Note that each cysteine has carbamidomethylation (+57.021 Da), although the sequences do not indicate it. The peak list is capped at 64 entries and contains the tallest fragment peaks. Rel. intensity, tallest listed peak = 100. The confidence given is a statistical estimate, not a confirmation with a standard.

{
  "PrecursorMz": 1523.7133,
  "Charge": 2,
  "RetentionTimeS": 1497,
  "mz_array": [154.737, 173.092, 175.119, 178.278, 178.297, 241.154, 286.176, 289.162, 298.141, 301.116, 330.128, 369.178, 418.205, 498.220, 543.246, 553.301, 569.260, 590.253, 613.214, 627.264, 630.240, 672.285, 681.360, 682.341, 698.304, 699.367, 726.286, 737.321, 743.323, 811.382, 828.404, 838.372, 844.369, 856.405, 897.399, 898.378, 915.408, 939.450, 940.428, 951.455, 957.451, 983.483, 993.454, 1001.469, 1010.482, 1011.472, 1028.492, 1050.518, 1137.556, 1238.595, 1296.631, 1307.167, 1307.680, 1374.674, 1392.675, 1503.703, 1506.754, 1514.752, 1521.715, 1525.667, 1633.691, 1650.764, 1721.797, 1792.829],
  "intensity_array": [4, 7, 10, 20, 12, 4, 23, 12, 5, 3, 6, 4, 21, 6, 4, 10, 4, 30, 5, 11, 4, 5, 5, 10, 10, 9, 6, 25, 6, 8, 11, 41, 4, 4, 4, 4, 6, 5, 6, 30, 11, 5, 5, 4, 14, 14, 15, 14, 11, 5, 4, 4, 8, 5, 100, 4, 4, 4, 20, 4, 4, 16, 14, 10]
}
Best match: TALLGNEEEAPEAAEEPGTSVLTFGDENR - confident
Elemental formula: C128H200N34O52 | Precursor error: +2.3 ppm | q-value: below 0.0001 | Residues whose order the peaks leave open: T1-A2, L4-E7, P11-E12, P17-G18, G25-D26
Peak identities:
175.119 y1
289.162 y2
418.205 y3
590.253 y5
737.321 y6
838.372 y7
951.455 y8
1050.518 y9
1137.556 y10
1238.595 y11
1392.675 y13
1521.715 y14
1650.764 y15
1721.797 y16
1792.829 y17
173.092 b2
286.176 b3
699.367 b7
828.404 b8
957.451 b9
1028.492 b10
1374.674 y13-H2O
1503.703 y14-H2O
553.301 b6-NH3
681.360 b7-H2O
682.341 b7-NH3
811.382 b8-NH3
939.450 b9-H2O
940.428 b9-NH3
1010.482 b10-H2O
1011.472 b10-NH3
298.141 internal EAP
301.116 internal GNE
330.128 internal EEA
369.178 internal APEA
498.220 internal PEAAE
627.264 internal PEAAEE

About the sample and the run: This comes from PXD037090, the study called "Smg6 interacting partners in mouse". The sample material stems from Mus musculus. Recorded for this sample: material: chromatoid body from testis; genotype: Smg6 germ-cell conditional knockout (Ngn3-Cre); extract: DDX4 immunoprecipitation (chromatoid body isolation). Protease: trypsin. The instrument in this experiment was LTQ Orbitrap Elite; ions were fragmented by HCD.